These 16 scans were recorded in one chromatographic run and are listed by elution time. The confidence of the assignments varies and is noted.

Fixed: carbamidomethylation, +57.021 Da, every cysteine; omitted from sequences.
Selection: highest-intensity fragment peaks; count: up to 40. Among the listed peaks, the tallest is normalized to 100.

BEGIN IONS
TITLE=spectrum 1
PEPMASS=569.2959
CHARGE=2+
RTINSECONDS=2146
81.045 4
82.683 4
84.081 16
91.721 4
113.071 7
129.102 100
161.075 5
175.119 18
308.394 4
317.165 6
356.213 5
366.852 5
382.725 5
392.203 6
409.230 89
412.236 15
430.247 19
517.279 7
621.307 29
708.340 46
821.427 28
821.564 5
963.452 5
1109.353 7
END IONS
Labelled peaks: 409.230: y3+ | 708.340: y6+ | 621.307: y5+ | 821.427: y7+ | 430.247: b4+ | 175.119: y1+ | 84.081: Imm-K-NH3 | 412.236: b4-H2O+ | 517.279: b5+ | 317.165: b3+ | 392.203: y3-NH3+ | 161.075: a2+
Rank 1: GMKLSPDPHR
Posterior probability: 99%
Next best: none close

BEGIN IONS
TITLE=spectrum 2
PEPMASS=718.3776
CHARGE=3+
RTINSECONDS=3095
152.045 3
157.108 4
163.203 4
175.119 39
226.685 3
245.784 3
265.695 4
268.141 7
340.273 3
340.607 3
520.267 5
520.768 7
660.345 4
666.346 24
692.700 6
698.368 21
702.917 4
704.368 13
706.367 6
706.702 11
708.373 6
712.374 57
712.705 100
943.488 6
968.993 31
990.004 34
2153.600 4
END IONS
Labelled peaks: 712.705: precursor-NH3+++ | 712.374: b13++ | 175.119: y1+ | 990.004: b19++ | 268.141: b2+ | 943.488: y18++ | 520.267: b9++ | 157.108: y1-H2O+ | 660.345: b12-NH3++
Rank 1: (pyro)-QRLESAQSRPISSPTGSGRR
Posterior probability: 60%
Next best: none close

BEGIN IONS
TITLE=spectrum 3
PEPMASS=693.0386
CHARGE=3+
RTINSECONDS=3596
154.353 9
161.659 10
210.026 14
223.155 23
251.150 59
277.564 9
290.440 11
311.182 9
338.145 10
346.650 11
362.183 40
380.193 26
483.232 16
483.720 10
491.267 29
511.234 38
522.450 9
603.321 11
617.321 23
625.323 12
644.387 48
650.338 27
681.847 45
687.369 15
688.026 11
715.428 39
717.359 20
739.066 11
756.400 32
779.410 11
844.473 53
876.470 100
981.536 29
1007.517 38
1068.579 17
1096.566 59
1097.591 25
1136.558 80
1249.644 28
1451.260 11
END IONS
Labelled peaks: 1096.566: b11+ | 844.473: y7+ | 644.387: y5+ | 681.847: b13++ | 715.428: y6+ | 1007.517: b10-H2O+ | 756.400: b7+ | 491.267: y8++ | 981.536: y8+ | 617.321: b12++ | 717.359: b14++ | 1068.579: a11+ | 687.369: precursor-NH3+++ | 338.145: int(AHE)
Rank 1: LNRDGTVPTAAHEAPLMRK
Posterior probability: 90%
Next best: none close
Probable co-eluting peptide: HLEMPPEHQLR/2 at m/z 693.85, with 251.150: b2+ | 380.193: b3+ | 511.234: b4+ | 876.470: y7+ | 1136.558: y9+ | 1249.644: y10+

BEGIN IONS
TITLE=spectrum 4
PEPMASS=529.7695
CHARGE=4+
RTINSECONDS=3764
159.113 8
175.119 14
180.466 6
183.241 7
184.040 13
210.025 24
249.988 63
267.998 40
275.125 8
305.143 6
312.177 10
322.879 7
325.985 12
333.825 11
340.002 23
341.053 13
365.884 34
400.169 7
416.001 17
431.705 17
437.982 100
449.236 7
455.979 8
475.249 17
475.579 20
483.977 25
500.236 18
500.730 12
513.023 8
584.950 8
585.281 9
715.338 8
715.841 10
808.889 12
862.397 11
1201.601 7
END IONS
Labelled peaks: 500.236: y10++ | 431.705: y9++ | 175.119: y1+ | 862.397: y9+ | 333.825: y10+++ | 312.177: y2+ | 715.841: y14++ 13C | 585.281: y17+++ 13C | 715.338: y14++ | 584.950: y17+++ | 449.236: y3+
Rank 1: ILHHSVTSEIHGGGGGQHHR
Posterior probability: 90%
Next best: none close

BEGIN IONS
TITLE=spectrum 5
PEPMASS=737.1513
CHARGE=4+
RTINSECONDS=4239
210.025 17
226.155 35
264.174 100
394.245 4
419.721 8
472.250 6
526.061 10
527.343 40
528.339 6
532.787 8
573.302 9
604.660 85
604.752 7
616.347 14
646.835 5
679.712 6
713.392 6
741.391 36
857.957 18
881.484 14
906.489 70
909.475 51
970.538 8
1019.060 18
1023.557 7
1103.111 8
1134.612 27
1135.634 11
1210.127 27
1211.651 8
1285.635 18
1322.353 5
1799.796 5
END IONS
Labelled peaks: 264.174: y4++ | 604.660: y17+++ | 906.489: y17++ | 909.475: b9+ | 527.343: y4+ | 741.391: b7+ | 226.155: int(PK) | 1210.127: b24++ | 1134.612: b11+ | 1019.060: y19++ | 857.957: y16++ | 881.484: a9+ | 616.347: b12++ | 573.302: b5+ | 1103.111: y21++ | 970.538: y18++ | 419.721: b8++ | 679.712: y19+++ | 713.392: a7+ | 472.250: b4+ | 394.245: int(PAPK)
Rank 1: RSVETPAPAPKPPQVVTTTTTGSDPRVR
Posterior probability: 90%
Next best: none close

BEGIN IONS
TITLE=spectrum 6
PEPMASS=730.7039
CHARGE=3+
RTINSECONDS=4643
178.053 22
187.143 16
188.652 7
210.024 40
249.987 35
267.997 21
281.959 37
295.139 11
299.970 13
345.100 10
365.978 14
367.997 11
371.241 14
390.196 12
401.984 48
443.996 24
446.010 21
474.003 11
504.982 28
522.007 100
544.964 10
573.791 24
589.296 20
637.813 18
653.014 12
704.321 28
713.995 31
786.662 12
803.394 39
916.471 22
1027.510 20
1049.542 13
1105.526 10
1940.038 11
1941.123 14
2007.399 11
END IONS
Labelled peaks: 803.394: y7+ | 704.321: y6+ | 573.791: b9++ | 916.471: y8+ | 589.296: y5+ | 1027.510: y9-NH3+ | 637.813: b10++ | 187.143: a2+ | 371.241: b3+ | 390.196: y3+
Rank 1: TIRKPCQFDQIVDAQNEK
Posterior probability: 90%
Next best: none close

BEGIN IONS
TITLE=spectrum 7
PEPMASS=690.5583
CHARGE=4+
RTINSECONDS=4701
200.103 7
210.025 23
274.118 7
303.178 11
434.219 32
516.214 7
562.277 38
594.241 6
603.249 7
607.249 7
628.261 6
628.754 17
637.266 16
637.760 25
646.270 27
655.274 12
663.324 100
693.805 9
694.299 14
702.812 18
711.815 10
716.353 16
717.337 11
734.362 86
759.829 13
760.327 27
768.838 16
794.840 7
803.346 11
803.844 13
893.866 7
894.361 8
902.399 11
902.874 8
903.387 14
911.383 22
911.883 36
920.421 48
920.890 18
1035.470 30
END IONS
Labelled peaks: 663.324: y5+ | 734.362: y6+ | 562.277: y4+ | 911.883: b18-NH3++ | 434.219: y3+ | 1035.470: y8+ | 760.327: b15-NH3++ | 646.270: b13-H2O++ | 911.383: b18-H2O++ | 702.812: b14-H2O++ | 768.838: b15++ | 716.353: y6-H2O+ | 803.844: b16-NH3++ | 759.829: b15-H2O++ | 655.274: b13++ | 803.346: b16-H2O++ | 303.178: y2+ | 717.337: y6-NH3+ | 711.815: b14++ | 200.103: b2+ | 516.214: b10-NH3++ | 607.249: b6-NH3+ | 603.249: b12-NH3++
Rank 1: QASHAEGEHTSSSLNSTDWATQMQR
Posterior probability: 90%
Next best: none close

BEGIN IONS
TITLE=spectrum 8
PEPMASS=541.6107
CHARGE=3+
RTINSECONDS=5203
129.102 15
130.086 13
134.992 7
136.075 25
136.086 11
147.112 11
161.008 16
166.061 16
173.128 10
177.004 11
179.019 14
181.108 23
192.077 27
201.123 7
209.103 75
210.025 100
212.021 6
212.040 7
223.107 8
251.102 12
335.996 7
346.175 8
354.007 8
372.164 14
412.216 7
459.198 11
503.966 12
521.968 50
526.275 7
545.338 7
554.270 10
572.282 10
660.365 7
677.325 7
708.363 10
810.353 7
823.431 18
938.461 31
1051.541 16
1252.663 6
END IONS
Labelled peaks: 209.103: b2+ | 938.461: y7+ | 136.075: Imm-Y | 181.108: a2+ | 823.431: y6+ | 1051.541: y8+ | 129.102: y1-H2O+ | 372.164: b3+ | 130.086: y1-NH3+ | 251.102: int(YS) | 147.112: y1+ | 459.198: b4+ | 554.270: b5-H2O+ | 173.128: int(SL-CO) | 572.282: b5+ | 223.107: int(YS-CO) | 660.365: y5+ | 545.338: y4+ | 201.123: int(SL) | 526.275: y8++ | 412.216: y6++
Rank 1: AHYSLIDYDRIEK
Posterior probability: 99%
Next best: none close

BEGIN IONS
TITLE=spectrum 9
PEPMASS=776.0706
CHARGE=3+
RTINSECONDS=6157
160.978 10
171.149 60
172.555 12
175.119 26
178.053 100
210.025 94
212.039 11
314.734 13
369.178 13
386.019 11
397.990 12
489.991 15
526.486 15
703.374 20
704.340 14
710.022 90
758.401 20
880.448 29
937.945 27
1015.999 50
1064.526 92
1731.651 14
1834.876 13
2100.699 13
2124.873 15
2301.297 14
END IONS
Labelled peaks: 1064.526: y19++ | 710.022: y19+++ | 171.149: a2+ | 1015.999: y18++ | 880.448: y15++ | 937.945: y16++ | 175.119: y1+ | 758.401: y13++ | 703.374: y6+ | 369.178: int(PGVD)
Rank 1: VVPGVDEDELLRVSDKEGVDR
Posterior probability: 90%
Next best: none close

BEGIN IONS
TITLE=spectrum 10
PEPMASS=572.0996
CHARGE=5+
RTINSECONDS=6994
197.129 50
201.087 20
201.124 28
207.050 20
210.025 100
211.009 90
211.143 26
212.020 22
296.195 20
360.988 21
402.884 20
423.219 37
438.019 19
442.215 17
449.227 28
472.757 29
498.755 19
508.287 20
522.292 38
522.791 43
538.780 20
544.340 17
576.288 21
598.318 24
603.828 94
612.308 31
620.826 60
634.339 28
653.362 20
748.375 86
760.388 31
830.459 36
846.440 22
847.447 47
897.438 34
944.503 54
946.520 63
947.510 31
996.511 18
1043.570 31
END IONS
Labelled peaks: 603.828: y10++ | 944.503: b9-H2O+ | 897.438: y7+ | 612.308: b11++ | 760.388: y6+ | 472.757: b9-H2O++ | 449.227: y7++ | 201.124: b2+ | 402.884: y10+++ | 538.780: b10++ | 653.362: y11++ | 498.755: y8++ | 996.511: y8+
Rank 1: SIAEKGRYGNFQAEVPLVHYSSYLK
Posterior probability: 90%
Next best: none close

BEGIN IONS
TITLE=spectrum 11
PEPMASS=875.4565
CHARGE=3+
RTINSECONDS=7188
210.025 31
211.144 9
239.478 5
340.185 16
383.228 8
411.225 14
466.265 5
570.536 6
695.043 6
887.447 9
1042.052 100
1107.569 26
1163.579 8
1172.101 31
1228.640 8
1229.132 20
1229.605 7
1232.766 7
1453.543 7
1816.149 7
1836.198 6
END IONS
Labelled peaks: 1042.052: y18++ | 1172.101: y20++ | 1107.569: y19++ | 1229.132: y21++ 13C | 340.185: int(PLE) | 411.225: b4+ | 887.447: y15++ | 211.144: int(PL) | 1163.579: y20-NH3++ | 1228.640: y21++ | 383.228: a4+
Rank 1: APLEMPLVSNFHRPTSVETLTER
Posterior probability: 60%
Next best: none close

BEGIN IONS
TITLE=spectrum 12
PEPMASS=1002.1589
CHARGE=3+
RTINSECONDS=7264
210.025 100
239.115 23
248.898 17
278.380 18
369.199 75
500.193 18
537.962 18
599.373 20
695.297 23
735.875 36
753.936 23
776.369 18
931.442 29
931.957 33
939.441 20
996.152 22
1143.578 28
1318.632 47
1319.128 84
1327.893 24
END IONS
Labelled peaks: 1319.128: b22++ 13C | 369.199: y3+ | 1318.632: b22++ | 735.875: y12++ | 931.442: y15++ | 1143.578: b10+ | 239.115: b2+ | 996.152: precursor-H2O+++
Rank 1: THQPTRPLPDFEDVFERNVEIDGHR
Posterior probability: 60%
Next best: none close

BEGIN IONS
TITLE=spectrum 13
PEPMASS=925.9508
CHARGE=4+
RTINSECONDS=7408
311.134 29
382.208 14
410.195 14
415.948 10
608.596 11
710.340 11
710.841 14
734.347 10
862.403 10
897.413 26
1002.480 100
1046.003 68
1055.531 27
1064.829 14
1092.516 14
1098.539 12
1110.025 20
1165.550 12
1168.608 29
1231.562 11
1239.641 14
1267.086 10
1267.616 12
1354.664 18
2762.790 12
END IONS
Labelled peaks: 1002.480: y18++ | 1046.003: y19++ | 311.134: b3+ | 1168.608: b10+ | 1055.531: b9+ | 897.413: y16++ | 1110.025: y20++ | 1354.664: b12+ | 710.841: y12++ 13C | 1064.829: y28+++ | 1239.641: b11+ | 1165.550: y21-NH3++ | 1231.562: y22++ | 710.340: y12++ | 1267.086: y23++
Rank 1: (pyro)-QQAVVDRFQIADQQSPLATSDGMGREELAHTYR
Posterior probability: 90%
Next best: none close

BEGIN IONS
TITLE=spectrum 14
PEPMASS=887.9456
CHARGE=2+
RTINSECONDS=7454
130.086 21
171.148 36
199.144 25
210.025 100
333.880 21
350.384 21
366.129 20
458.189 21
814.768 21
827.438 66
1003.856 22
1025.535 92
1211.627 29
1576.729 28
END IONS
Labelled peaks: 1025.535: y9+ | 827.438: y7+ | 171.148: a2+ | 1211.627: y10+ | 1576.729: y13+ | 199.144: b2+ | 130.086: y1-NH3+ | 366.129: int(SYD)
Rank 1: VVSYDWPTPHFDALK
Posterior probability: 90%
Next best: none close

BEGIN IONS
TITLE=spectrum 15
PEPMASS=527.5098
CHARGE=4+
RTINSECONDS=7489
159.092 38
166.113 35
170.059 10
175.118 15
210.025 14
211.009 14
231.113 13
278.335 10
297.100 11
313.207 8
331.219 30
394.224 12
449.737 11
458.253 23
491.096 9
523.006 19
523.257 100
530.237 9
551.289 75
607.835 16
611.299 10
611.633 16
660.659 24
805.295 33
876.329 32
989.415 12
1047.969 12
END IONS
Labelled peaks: 523.257: precursor-NH3++++ | 551.289: y8++ | 159.092: Imm-W | 166.113: y2++ | 805.295: b6-NH3+ | 876.329: b7-NH3+ | 331.219: y2+ | 458.253: y7++ | 523.006: precursor-H2O++++ | 607.835: y9++ | 611.633: y14+++ 13C | 175.118: y1+ | 989.415: b8-NH3+ | 394.224: y6++ | 449.737: y7-NH3++ | 611.299: y14+++ | 530.237: b4-NH3+ | 313.207: y2-H2O+
Rank 1: QFDRCDAIWQELVDRR
Posterior probability: 90%
Next best: none close

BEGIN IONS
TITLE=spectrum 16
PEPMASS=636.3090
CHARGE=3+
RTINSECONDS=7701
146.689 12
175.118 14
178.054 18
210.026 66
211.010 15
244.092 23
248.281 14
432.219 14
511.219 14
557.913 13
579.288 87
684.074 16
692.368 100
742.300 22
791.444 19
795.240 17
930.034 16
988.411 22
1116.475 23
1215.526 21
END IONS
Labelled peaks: 692.368: y5+ | 579.288: y4+ | 1116.475: b10+ | 244.092: int(DQ) | 742.300: b7-H2O+ | 988.411: b9+ | 1215.526: b11+ | 791.444: y6+ | 175.118: y1+ | 432.219: y3+
Rank 1: EAFHGMSIDQVIFQER
Posterior probability: 90%
Next best: none close

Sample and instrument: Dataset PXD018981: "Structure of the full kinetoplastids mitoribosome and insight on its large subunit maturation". Species in the dataset: Leishmania tarentolae and Trypanosoma cruzi cruzi. Digestion of the proteins employed trypsin. The instrument in this experiment was Q Exactive.